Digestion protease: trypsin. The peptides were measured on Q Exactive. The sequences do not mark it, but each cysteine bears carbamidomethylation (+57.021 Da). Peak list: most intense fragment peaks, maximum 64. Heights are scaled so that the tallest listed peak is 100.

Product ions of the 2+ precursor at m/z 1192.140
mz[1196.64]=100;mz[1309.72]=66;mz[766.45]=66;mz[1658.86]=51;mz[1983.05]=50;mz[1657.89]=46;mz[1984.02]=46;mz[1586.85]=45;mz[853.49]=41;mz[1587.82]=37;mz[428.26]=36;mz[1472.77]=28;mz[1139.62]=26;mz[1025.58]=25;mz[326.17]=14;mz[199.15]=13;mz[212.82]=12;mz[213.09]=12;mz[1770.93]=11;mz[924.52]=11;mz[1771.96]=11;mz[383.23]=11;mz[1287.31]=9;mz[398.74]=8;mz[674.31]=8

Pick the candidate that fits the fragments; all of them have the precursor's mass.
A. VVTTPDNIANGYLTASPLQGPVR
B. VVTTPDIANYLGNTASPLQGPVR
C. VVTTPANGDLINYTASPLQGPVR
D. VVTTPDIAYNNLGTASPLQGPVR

B: VVTTPDIANYLGNTASPLQGPVR. b and y ions matched in the spectrum: 9 for A, 14 for B, 7 for C and 11 for D.

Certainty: 99%
Marked peaks: y4 428.26; y7 +PLQ 766.45; y8 +S 853.49; y9 +A 924.52; y10 +T 1025.58; y11 +N 1139.62; y12 +G 1196.64; y13 +L 1309.72; y14 +Y 1472.77; y15 +N 1586.85; y16 +A 1657.89; y17 +I 1770.93; y19 +PD 1983.05; b2 +VV 199.15; b4-H2O 383.23; int PD 213.09; int PDI 326.17; int PDIANY 674.31